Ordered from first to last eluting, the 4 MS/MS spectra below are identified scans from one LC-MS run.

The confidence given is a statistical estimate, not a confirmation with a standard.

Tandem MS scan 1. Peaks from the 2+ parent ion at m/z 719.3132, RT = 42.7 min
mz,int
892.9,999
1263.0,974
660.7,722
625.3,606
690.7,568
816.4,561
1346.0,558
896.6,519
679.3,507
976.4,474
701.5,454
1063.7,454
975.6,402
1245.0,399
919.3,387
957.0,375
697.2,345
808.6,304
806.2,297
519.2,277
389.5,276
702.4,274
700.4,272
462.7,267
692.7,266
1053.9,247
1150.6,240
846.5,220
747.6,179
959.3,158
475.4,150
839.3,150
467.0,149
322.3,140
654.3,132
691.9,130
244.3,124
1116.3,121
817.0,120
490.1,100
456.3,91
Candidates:
1. [+42.0106]-MDC[+71.0371]EVNNGSSLR	very likely, 90%
From protein: BH3-interacting domain death agonist (BID, P55957)
Annotation:
mz,ion
519.2,y5
747.6,y7
846.5,y8
919.3,b7
959.3,b8-NH3
975.6,y9
976.4,b8
1150.6,b10

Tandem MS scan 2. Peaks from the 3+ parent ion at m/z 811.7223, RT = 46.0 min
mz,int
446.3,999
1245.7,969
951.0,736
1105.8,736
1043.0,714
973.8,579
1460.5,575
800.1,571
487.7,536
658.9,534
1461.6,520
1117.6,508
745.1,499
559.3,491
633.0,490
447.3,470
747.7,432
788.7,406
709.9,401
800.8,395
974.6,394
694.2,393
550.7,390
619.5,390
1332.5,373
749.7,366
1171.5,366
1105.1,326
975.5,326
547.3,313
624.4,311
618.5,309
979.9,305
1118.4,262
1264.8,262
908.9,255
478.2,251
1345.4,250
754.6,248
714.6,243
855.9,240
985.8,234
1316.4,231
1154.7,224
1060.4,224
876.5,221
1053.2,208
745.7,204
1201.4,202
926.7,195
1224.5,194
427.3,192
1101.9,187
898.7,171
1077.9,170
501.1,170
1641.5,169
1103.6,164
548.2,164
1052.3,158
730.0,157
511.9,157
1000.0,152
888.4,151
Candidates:
1. AMKPPGGESSNLFGSPEEATPSSR	very likely, 90%
Modified residues: none
Calculated mass: 2432.1278 Da
Explained intensity: 39%
Annotation:
mz,ion
446.3,y4
547.3,y5
559.3,y11(2+)
618.5,y6
633.0,y12(2+)
658.9,b13(2+)
747.7,y7
876.5,y8
908.9,b18(2+)
926.7,y18(2+)
973.8,y9
974.6,y9 iso1
985.8,b20-H2O(2+)
1043.0,b21(2+)
1052.3,y21(2+)
1060.4,y10
1117.6,y11
1118.4,y11 iso1
1264.8,y12
1460.5,b15
1461.6,b15 iso1

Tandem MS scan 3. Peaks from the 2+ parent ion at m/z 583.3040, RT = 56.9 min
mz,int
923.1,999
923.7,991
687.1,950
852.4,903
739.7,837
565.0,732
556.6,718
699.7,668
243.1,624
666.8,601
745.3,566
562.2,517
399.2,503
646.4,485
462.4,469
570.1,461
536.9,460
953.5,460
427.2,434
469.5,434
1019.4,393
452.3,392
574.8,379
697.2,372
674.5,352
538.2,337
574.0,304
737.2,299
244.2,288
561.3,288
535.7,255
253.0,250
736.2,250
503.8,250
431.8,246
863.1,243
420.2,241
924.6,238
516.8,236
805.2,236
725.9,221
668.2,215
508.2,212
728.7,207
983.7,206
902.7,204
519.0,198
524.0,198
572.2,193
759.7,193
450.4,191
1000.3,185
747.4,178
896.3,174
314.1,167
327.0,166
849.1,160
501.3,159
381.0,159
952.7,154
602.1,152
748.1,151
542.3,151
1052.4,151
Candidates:
1. LEALC[+71.0371]FDGVK	very likely, 90%
From protein: Eukaryotic translation initiation factor 1A, Y-chromosomal (EIF1AY, O14602)
Annotation:
mz,ion
243.1,b2
314.1,b3
427.2,b4
462.4,y8(2+)
565.0,y5
574.0,prec-H2O(2+)
852.4,y7
923.7,y8
924.6,y8 iso1
1019.4,b9
1052.4,y9

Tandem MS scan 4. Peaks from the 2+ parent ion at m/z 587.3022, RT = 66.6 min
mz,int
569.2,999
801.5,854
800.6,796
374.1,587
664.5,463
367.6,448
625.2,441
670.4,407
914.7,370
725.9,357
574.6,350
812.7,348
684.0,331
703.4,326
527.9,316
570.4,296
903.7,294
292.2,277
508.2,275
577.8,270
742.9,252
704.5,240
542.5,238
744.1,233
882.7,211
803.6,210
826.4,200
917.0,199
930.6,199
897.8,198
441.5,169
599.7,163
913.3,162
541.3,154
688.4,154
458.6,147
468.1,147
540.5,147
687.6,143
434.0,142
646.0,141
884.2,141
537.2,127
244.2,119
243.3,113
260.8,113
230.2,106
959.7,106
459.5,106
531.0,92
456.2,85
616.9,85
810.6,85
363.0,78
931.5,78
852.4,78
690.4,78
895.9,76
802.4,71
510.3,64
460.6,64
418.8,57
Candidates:
1. ELSC[+71.0371]QAPLNK	very likely, 90%
From protein: Ubinuclein-1 (UBN1, Q9NPG3)
Annotation:
mz,ion
243.3,b2
244.2,y2-NH3
374.1,y3
542.5,y5
670.4,y6
703.4,b6
800.6,b7

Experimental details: The sample under study is from Homo sapiens. Sample conditions: strain: RERF-LC-KJ; material: cells; health: lung adenocarcinoma. Protein cleavage by trypsin. These are CID spectra acquired on LTQ Orbitrap. Low-resolution MS/MS; allow 0.5 m/z on fragment masses.